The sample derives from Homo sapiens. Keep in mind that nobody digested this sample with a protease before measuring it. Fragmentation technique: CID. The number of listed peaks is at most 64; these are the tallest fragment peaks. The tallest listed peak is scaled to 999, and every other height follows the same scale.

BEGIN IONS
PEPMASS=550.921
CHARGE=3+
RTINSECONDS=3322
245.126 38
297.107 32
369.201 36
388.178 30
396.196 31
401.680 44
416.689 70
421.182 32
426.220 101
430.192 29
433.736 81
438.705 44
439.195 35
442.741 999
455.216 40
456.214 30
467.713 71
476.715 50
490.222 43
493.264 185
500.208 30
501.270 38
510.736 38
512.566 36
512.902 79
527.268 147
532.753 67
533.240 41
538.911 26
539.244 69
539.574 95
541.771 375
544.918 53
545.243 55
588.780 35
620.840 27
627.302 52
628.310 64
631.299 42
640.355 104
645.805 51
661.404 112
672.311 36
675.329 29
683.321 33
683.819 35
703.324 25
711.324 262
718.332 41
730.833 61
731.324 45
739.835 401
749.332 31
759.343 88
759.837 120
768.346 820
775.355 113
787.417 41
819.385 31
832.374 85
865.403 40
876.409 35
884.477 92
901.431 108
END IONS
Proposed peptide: GPMKSGNFGGSRNMGGP
Probability: 99%
Matched intensity: 44% | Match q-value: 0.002 | Species: Homo sapiens | Order not shown by the fragments: G1-M3, K4-N7
Fragment ions:
388.18	y8 2+
401.68	b8-NH3 2+
416.69	y9 2+
430.19	b9-NH3 2+
438.71	b9 2+
490.22	y10 2+
510.74	b11 2+
544.92	parent-H2O 3+
545.24	parent-NH3 3+
588.78	b12 2+
631.30	y6
645.81	b13 2+
672.31	b7
683.32	y14 2+
683.82	y14 2+ 13C
711.32	b14 2+
718.33	y7
730.83	b15-H2O 2+
731.32	b15-NH3 2+
739.84	b15 2+
759.34	b16-H2O 2+
759.84	b16-NH3 2+
768.35	b16 2+
775.36	y8
819.39	b8
832.37	y9
876.41	b9